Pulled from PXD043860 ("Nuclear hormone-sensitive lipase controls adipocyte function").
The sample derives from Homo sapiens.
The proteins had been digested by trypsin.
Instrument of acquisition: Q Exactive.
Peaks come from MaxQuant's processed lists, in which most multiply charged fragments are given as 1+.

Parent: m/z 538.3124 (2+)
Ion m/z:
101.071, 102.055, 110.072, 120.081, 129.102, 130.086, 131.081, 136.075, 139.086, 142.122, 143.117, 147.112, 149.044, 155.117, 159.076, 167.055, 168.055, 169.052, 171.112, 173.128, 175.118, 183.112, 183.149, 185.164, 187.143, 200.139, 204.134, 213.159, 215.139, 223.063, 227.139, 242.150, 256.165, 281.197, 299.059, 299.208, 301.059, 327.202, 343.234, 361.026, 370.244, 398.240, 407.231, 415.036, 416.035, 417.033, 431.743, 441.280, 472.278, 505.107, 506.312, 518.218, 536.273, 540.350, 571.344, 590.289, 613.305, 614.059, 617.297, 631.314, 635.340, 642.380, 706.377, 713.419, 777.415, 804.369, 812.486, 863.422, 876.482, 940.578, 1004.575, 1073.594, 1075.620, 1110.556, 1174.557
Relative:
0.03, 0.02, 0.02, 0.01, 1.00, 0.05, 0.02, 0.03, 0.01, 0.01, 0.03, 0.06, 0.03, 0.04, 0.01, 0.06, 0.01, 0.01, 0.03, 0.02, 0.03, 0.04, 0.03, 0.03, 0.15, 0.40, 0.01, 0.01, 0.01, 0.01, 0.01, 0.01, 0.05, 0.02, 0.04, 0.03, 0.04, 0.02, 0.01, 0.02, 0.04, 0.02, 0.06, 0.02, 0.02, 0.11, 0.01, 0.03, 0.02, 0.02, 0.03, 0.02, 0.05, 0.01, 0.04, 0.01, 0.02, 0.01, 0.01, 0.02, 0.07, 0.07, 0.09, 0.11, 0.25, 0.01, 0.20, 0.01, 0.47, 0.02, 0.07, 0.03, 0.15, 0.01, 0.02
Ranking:
1. AKVAAVEM(+15.99)LK (99%)
Modified residues: oxidation on M8
Chemical formula: C47H86N12O14S
Calculated monoisotopic mass: 1074.6107 Da
Backbone bonds with an ion: 8 of 9
From protein: Unconventional myosin-Id (MYO1D, O94832)
Location: 802-811
Neutral mass: 1074.610 Da
Stretches of unproven order: M8-L9
Annotated peaks: 147.11 is y1; 407.23 is y3; 536.27 is y4; 635.34 is y5; 706.38 is y6; 777.42 is y7; 876.48 is y8; 1004.58 is y9; 200.14 is b2; 299.21 is b3; 370.24 is b4; 441.28 is b5; 540.35 is b6; 129.10 is y1-H2O; 130.09 is y1-NH3; 343.23 is y3-CH4SO; 472.28 is y4-CH4SO; 571.34 is y5-CH4SO; 642.38 is y6-CH4SO; 713.42 is y7-CH4SO; 812.49 is y8-CH4SO; 940.58 is y9-CH4SO; 183.11 is b2-NH3; 281.20 is b3-H2O; 506.31 is prec-CH4SO²⁺; 1075.62 is prec; 242.15 is int VAA; 102.06 is immonium E